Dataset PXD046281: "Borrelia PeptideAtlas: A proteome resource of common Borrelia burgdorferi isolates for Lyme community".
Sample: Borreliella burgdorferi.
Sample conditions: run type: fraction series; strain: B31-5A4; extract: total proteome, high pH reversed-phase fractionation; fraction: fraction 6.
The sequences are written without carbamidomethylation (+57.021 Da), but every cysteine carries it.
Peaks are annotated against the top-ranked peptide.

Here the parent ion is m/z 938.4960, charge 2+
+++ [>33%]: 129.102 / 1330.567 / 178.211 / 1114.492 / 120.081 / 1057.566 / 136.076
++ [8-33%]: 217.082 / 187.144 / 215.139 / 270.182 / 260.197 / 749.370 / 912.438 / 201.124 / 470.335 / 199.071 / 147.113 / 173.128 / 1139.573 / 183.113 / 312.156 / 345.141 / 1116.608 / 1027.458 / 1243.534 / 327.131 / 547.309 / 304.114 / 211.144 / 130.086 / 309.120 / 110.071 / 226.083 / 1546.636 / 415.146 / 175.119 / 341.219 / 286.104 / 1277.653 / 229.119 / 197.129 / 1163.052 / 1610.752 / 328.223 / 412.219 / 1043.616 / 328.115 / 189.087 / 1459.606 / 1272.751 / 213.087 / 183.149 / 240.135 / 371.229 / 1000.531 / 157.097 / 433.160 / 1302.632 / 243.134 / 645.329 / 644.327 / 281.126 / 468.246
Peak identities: no assignments
Hits: not identified